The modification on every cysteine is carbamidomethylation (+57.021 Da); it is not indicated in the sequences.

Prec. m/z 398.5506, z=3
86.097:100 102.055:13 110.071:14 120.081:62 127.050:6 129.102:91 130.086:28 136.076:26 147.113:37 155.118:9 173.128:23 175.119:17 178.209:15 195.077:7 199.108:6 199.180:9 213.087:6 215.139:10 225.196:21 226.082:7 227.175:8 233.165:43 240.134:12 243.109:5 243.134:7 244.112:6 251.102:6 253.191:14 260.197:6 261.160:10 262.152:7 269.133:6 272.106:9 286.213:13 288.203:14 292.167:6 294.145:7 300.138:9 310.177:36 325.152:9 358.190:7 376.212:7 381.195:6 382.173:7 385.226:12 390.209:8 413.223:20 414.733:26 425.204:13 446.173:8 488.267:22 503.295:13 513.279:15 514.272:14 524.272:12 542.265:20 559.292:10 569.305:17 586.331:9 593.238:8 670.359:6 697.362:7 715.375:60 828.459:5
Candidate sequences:
1) [+42.0106]-VMQLVRDYK: 0.98
Modifications: acetylation on the N-terminus
Error: +2.1 ppm
Backbone bonds with an ion: 4 of 8
Peak identities: immonium L/I = 86.097, y1-H2O = 129.102, y1-NH3 = 130.086, immonium Y = 136.076, y1 = 147.113, y2-H2O = 292.167, y2 = 310.177, b6-H2O++ = 376.212, b6++ = 385.226, y3 = 425.204, b4 = 514.272, b8++ = 524.272

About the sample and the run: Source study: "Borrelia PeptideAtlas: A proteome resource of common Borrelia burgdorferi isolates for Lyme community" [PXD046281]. Sample from Borreliella burgdorferi. Conditions of this sample: run type: fraction series; strain: B31-5A4; extract: total proteome, high pH reversed-phase fractionation; fraction: fraction 3.